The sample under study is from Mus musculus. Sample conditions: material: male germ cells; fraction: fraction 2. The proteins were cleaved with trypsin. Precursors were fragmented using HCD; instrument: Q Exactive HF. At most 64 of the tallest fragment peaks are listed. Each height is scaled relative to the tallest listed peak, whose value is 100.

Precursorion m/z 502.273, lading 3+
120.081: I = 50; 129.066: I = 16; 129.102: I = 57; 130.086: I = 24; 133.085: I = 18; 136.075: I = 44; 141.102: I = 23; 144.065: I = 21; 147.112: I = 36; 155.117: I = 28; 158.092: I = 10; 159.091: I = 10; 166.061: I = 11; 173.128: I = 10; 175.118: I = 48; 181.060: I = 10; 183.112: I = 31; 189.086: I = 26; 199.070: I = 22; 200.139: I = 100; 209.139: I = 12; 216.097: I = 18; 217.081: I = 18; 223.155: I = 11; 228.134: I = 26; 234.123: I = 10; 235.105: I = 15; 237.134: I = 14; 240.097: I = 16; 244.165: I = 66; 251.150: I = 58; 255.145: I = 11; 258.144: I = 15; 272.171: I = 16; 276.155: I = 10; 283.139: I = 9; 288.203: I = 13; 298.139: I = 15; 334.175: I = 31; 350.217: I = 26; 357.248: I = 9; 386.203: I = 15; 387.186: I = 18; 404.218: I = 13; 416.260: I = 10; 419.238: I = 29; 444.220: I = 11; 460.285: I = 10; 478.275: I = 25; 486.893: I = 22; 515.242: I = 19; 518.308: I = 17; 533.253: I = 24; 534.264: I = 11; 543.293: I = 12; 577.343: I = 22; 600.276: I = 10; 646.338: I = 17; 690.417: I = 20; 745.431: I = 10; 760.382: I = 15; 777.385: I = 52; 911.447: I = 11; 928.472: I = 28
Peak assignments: 129.102 is y1-H2O; 130.086 is y1-NH3; 147.112 is y1; 200.139 is a2; 228.134 is b2; 258.144 is y2-H2O; 276.155 is y2; 283.139 is internal PAN; 350.217 is internal LHV; 386.203 is y3-H2O; 387.186 is y3-NH3; 478.275 is b4; 515.242 is y4-H2O; 533.253 is y4; 577.343 is b5; 646.338 is y5; 745.431 is b7; 760.382 is y6; 911.447 is y8-NH3; 928.472 is y8
Best hit: NILHVPANLEQEK
Probability correct: 0.99
Other contenders: none in contention
PTMs: none
Theoretical neutral mass: 1503.8045 Da
Intensity explained: 35%
Organism: Mus musculus
Measured neutral mass: 1503.797 Da
Order not fixed by the main ion series: N1-I2, L3-H4, P6-A7, E10-Q11